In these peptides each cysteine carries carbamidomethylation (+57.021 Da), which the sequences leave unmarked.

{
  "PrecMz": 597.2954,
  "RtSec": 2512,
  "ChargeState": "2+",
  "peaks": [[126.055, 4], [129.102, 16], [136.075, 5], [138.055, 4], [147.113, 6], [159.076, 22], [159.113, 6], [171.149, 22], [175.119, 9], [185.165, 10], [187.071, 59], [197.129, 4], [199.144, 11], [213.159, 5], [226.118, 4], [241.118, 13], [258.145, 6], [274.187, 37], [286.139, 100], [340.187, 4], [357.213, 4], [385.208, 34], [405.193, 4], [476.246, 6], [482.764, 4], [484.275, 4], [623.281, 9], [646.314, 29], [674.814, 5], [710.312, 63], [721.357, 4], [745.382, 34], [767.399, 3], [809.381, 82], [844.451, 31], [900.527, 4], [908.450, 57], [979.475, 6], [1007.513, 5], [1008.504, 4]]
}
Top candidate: DAVVVSM[+15.9949]SDVR
Match confidence: confident, 99%
Elemental formula: C48H84N14O19S | Calculated monoisotopic mass: 1192.5758 Da | Cleavages seen: 8 of 10 | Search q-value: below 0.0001 | Order not fixed by the main ion series: D1-A2, S8-D9
Annotation:
159.076: a2
171.149: int VV-CO
175.119: y1
187.071: b2
199.144: int VV
258.145: a3
274.187: y2
286.139: b3
357.213: a4
385.208: b4
405.193: y7²⁺
476.246: y4
484.275: b5
623.281: y5
646.314: y6-CH4SO
710.312: y6
745.382: y7-CH4SO
809.381: y7
844.451: y8-CH4SO
908.450: y8
1007.513: y9

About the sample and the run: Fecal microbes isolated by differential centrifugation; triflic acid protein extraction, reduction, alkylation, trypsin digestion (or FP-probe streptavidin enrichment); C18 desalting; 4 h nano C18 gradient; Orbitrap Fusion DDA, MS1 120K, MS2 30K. Peptides were generated by digestion with trypsin. Instrument = Orbitrap Fusion; fragmentation = HCD.